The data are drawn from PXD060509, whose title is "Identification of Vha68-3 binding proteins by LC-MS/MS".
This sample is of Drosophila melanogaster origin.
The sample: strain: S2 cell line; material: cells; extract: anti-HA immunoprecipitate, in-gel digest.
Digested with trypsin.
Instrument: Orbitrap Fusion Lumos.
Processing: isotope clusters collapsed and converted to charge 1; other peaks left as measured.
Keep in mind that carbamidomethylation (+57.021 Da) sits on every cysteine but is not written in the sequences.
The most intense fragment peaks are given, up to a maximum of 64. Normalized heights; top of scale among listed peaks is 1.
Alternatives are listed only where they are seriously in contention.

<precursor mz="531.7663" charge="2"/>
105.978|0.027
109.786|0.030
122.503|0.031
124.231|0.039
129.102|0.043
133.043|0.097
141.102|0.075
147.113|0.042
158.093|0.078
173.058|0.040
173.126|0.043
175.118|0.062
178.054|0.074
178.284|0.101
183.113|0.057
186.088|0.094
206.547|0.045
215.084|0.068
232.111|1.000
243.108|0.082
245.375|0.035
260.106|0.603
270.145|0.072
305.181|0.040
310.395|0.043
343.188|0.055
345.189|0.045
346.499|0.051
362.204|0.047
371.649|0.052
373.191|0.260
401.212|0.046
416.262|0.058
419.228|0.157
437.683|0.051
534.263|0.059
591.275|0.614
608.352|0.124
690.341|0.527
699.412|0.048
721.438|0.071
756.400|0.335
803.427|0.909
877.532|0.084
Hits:
* CVLVGDGGTGK: 99%
Modifications: only the fixed ones | Formula: C43H75N13O16S | Monoisotopic mass: 1061.5175 Da | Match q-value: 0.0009 | Source protein: GTP-binding nuclear protein Ran (Ran, Q9VZ23) | Protein positions: 13-23 | Order not shown by the fragments: C1-V2, G5-D6, T9-G10
Peak assignments: y1-H2O 129.102; a1 133.043; y1 147.113; a2 232.111; b2 260.106; y3 305.181; y4 362.204; b3 373.191; y5-H2O 401.212; y5 419.228; y7 591.275; y8 690.341; y9 803.427